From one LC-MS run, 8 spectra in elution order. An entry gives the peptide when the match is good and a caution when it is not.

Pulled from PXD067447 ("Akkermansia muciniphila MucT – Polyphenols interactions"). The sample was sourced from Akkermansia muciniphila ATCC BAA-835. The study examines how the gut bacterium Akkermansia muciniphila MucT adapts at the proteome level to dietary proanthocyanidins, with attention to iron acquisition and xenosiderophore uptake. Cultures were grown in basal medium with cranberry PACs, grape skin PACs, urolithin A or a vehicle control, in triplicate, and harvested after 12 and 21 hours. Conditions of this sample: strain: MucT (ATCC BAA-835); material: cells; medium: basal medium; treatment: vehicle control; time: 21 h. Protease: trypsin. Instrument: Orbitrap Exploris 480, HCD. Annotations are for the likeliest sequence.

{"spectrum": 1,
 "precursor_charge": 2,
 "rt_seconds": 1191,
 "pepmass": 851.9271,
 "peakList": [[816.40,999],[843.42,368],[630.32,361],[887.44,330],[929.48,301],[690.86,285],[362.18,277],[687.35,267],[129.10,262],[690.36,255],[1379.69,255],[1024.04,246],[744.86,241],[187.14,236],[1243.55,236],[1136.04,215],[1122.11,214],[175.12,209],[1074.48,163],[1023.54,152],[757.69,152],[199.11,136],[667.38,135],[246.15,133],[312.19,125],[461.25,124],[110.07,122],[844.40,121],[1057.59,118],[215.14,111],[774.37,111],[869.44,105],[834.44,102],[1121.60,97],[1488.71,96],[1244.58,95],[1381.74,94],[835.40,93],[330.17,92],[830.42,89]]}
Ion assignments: y1 = 175.12; y6 = 816.40; y7 = 929.48; y8 = 1057.59; y12^2 = 687.35; y13 = 1488.71; y13^2 = 744.86; b2 = 215.14; b3 = 330.17; b8 = 774.37; b9 = 887.44; b9-H2O = 869.44; a2 = 187.14; precursor-NH3^2 = 843.42
Likeliest peptide: TLDSGGDKLPC[Propionamide]EQLR (prob. 35%)

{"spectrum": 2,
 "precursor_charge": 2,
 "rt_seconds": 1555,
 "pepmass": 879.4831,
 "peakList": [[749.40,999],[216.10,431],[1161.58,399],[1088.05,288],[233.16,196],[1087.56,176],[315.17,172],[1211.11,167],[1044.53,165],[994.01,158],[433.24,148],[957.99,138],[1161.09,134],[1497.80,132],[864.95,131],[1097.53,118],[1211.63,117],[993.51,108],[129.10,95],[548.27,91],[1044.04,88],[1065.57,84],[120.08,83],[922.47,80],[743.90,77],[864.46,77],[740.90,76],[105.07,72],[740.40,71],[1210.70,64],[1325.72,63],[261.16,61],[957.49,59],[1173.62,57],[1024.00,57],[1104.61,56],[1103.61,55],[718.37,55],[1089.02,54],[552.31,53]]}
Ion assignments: y5 = 433.24; y6 = 548.27; y8 = 718.37; y12 = 1173.62; y16 = 1497.80; y16^2 = 749.40; b2 = 261.16; b12 = 1210.70; b13 = 1325.72; y1-H2O = 129.10; y16-H2O^2 = 740.40; a2 = 233.16; internal GAS = 216.10; imm. F = 120.08; y16-H2O^2 isotope = 740.90
Likeliest peptide: FIPAGVAIRDGIN[Deamidated]GASAK (prob. 90%)
Chemical formula: C78H128N22O24
Calculated mass: 1756.9472 Da
Share of listed intensity explained: 46%

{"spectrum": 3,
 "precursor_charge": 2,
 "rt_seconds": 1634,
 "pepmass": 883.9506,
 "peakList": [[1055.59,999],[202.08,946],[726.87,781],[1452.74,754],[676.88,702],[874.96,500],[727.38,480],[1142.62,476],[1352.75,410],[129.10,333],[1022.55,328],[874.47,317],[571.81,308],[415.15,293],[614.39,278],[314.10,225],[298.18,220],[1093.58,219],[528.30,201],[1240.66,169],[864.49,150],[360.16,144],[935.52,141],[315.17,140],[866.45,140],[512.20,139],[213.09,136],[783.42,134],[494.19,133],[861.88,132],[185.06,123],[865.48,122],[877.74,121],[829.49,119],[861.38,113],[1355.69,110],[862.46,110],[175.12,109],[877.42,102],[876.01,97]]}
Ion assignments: no ion series assigned
Likeliest peptide: not identified

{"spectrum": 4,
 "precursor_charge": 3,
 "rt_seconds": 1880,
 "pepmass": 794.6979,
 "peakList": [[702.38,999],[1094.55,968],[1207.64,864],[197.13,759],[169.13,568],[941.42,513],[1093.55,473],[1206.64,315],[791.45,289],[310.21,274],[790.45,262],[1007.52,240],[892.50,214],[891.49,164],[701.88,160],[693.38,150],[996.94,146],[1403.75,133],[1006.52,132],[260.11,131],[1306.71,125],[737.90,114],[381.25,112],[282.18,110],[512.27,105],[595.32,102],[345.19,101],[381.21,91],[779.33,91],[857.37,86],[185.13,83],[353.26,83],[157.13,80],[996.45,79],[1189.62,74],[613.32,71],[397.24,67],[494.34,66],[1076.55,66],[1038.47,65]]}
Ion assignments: y7 = 779.33; y9 = 1038.47; y15^2 = 857.37; y17^2 = 941.42; b3 = 260.11; y18-H2O^2 = 996.45; y18-NH3^2 = 996.94
Likeliest peptide: MAGLQPAGVC[Propionamide]CEIMKEDGTMAR (prob. 35%)

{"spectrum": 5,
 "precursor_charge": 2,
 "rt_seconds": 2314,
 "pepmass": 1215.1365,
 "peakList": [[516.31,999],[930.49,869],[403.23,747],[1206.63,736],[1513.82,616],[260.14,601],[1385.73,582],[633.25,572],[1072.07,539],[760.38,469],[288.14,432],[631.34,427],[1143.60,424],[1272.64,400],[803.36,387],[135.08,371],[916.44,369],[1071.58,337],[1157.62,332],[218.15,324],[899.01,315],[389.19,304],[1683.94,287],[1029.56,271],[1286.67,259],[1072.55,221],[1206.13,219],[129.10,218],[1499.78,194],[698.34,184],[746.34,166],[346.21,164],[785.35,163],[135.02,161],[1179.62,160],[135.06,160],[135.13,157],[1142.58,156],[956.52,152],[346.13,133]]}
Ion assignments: y2 = 218.15; y3 = 346.21; y4 = 403.23; y5 = 516.31; y6 = 631.34; y7 = 760.38; y9 = 930.49; y10 = 1029.56; y11 = 1143.60; y12 = 1272.64; y13 = 1385.73; y14 = 1513.82; y17^2 = 899.01; y18^2 = 956.52; b2 = 288.14; b3 = 389.19; b5 = 633.25; b6 = 746.34; b7 = 803.36; b8 = 916.44; b10 = 1157.62; b11 = 1286.67; b13 = 1499.78; y1-H2O = 129.10; b7-H2O = 785.35; a2 = 260.14; precursor-H2O^2 = 1206.13; precursor-NH3^2 = 1206.63; internal TED = 346.13
Likeliest peptide: C[Propionamide]ITEDLGIKLENVGIEDLGQAK (prob. 75%)

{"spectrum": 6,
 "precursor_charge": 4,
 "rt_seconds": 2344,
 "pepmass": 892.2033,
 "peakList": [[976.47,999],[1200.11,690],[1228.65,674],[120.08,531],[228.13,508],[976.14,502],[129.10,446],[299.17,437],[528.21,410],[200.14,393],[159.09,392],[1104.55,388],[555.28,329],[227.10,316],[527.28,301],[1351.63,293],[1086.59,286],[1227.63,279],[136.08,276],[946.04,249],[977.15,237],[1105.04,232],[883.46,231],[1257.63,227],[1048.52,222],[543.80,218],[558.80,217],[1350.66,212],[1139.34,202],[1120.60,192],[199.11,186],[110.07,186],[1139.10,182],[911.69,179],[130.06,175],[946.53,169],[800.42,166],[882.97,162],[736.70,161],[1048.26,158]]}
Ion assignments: y22^2 = 1200.11; y22^3 = 800.42; y23^2 = 1257.63; y24^2 = 1350.66; y26^3 = 976.14; b2 = 228.13; b3 = 299.17; b5 = 527.28; y1-H2O = 129.10; a2 = 200.14; internal PEWD = 528.21; imm. H = 110.07; imm. W = 159.09; y26^3 isotope = 976.47
Likeliest peptide: NLALDLPEWDPTLCIQCGKCTAVC[Propionamide]PHAVIRSK (prob. 30%)

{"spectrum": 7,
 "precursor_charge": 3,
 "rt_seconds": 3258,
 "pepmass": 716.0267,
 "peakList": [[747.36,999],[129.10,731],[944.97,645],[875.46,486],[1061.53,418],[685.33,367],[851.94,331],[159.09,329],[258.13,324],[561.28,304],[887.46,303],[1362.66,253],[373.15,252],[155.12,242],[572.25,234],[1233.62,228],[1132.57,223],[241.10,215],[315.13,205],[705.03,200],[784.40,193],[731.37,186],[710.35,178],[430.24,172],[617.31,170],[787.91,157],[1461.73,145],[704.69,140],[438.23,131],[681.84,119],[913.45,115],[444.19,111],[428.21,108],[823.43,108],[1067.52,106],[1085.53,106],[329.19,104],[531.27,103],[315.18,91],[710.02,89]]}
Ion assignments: y3 = 329.19; y4 = 430.24; y5 = 561.28; y6 = 747.36; y7 = 875.46; y7^2 = 438.23; y8 = 1061.53; y8^2 = 531.27; y9 = 1132.57; y10 = 1233.62; y10^2 = 617.31; y11 = 1362.66; y11^2 = 681.84; y12 = 1461.73; y12^2 = 731.37; y13^2 = 787.91; y14^2 = 823.43; y15^2 = 851.94; y16^2 = 887.46; y17^2 = 944.97; b2 = 258.13; b3 = 373.15; b4 = 444.19; b6 = 572.25; b7 = 685.33; b8 = 784.40; b9 = 913.45; b11 = 1085.53; b2-NH3 = 241.10; b11-H2O = 1067.52; precursor-H2O^3 = 710.02; precursor-NH3^3 = 710.35; internal DAGA = 315.13; internal WK = 315.18; imm. W = 159.09
Likeliest peptide: [Delta:H(2)C(2)]-CKDAGAIVETAWKWMTGPR (prob. 90%)
Calculated mass: 2145.0500 Da
Share of listed intensity explained: 86%

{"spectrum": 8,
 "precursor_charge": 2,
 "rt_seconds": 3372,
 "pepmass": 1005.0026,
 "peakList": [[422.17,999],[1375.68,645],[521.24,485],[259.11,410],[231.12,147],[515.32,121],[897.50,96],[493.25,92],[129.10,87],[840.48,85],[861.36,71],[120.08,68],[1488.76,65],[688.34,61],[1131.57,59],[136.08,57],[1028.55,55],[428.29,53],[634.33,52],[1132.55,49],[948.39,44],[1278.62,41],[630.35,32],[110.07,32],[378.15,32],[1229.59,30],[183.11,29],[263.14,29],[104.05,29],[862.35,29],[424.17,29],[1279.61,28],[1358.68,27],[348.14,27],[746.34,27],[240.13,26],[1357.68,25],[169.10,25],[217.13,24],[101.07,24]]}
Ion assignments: y4 = 428.29; y5 = 515.32; y8 = 840.48; y9 = 897.50; y10 = 1028.55; y12 = 1278.62; y13 = 1375.68; y13^2 = 688.34; y14 = 1488.76; b2 = 259.11; b3 = 422.17; b4 = 521.24; b5 = 634.33; y1-H2O = 129.10; a2 = 231.12; a4 = 493.25; internal YV = 263.14; internal PFC = 348.14; imm. M = 104.05; imm. F = 120.08; imm. Y = 136.08
Likeliest peptide: [Delta:H(2)C(2)]-TMYVIPFCMGPLDSPLAK (prob. 85%)
Calculated mass: 2007.9872 Da
Share of listed intensity explained: 85%